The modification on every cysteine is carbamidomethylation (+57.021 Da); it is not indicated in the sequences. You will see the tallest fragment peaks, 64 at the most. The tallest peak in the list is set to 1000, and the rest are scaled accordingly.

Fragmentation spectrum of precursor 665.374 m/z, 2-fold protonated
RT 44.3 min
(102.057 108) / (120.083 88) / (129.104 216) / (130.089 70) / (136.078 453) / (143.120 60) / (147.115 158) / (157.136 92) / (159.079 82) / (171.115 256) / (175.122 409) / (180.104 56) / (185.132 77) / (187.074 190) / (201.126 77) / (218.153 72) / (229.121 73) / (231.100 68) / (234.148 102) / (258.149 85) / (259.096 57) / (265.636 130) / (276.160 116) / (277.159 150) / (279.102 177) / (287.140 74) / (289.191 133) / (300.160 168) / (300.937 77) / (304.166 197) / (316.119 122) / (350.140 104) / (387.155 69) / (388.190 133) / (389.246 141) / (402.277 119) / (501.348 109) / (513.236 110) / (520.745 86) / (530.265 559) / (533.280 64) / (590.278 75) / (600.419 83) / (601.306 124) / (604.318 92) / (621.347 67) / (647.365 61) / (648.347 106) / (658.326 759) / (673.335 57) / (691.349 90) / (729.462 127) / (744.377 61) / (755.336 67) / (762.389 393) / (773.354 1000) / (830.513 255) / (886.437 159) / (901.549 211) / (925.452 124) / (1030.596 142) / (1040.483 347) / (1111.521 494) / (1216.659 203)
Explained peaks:
* 102.06 = immonium E
* 129.10 = y1-18
* 130.09 = y1-17
* 143.12 = a2
* 147.12 = y1
* 171.12 = b2
* 201.13 = y2-17
* 218.15 = y2
* 289.19 = y3
* 300.16 = b3
* 316.12 = GEE internal
* 387.16 = GEEA internal
* 402.28 = y4
* 501.35 = y5
* 600.42 = y6
* 729.46 = y7
* 830.51 = y8
* 901.55 = y9
* 1030.60 = y10
* 1216.66 = y12
Assignment: IGEEATEVVIAAK
Confidence: 0.99
Chemical formula: C58H100N14O21
Calculated monoisotopic mass: 1328.7187 Da
Intensity explained: 26%
Bond coverage: 12 of 12
Protein: Phosphoribosyl-ATP pyrophosphatase (hisE, A0A1D2KNY4)
Position in protein: 39-51
Measured neutral mass: 1328.733 Da
Order not shown by the fragments: none
Probably mixed in: KGFAEASAYDAIDGAPEER/3 at m/z 666.32, with y1 175.12, y2 304.17, y4 530.27, b5 533.28, y5 601.31, b6 604.32, y6 658.33, b7 691.35, b8 762.39, y7 773.35, y8 886.44, b9 925.45, b10 1040.48, b11 1111.52

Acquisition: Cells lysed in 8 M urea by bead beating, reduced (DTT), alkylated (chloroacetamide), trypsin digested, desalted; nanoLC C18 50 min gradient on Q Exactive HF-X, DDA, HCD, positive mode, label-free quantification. Conditions of this sample: material: bacterial cells; medium: meat simulation medium; time: exponential growth phase. Protease used: trypsin. For these measurements the instrument was Q Exactive HF-X and fragmentation was done by HCD.